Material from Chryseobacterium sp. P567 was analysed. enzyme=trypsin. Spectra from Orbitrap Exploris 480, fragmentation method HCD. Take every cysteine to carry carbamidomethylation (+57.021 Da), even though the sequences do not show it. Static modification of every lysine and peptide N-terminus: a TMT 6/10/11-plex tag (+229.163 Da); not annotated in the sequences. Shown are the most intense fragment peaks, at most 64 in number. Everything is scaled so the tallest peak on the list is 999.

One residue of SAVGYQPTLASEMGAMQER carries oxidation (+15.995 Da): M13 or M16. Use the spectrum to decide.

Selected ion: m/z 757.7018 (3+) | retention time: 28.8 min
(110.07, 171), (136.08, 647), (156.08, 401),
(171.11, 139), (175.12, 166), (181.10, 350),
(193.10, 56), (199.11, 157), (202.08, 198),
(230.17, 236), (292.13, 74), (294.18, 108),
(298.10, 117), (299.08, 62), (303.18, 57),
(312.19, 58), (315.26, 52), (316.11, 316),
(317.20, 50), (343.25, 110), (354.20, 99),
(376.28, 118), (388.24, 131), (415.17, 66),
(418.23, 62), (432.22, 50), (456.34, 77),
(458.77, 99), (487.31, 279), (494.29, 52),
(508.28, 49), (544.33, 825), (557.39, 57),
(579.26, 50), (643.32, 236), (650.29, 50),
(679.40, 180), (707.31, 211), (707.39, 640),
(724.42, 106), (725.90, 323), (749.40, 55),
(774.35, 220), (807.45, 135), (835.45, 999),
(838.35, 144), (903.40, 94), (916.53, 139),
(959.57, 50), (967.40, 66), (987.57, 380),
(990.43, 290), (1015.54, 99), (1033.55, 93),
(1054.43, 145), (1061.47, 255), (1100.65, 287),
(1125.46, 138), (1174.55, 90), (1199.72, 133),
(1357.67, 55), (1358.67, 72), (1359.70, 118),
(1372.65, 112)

The modification sits at M16, so the peptide is SAVGYQPTLASEMGAM(+15.99)QER. It is M16, and not M13, that fits y4 at 579.26, y5 at 650.29 and y6 at 707.31.

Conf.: almost certain, 99%
Peak annotations:
175.12,y1
432.22,y3
579.26,y4
650.29,y5
707.31,y6
838.35,y7
967.40,y8
1054.43,y9
1125.46,y10
317.20,b1
388.24,b2
487.31,b3
544.33,b4
707.39,b5
835.45,b6
1033.55,b8
643.32,y6-CH4SO
774.35,y7-CH4SO
903.40,y8-CH4SO
990.43,y9-CH4SO
1061.47,y10-CH4SO
1174.55,y11-CH4SO
1372.65,y13-CH4SO
1015.54,b8-H2O
679.40,a5
807.45,a6
171.11,AV internal
181.10,PT-H2O internal
199.11,PT internal
292.13,YQ internal
294.18,PTL-H2O internal
312.19,PTL internal
136.08,imm. Y
230.17,whole tag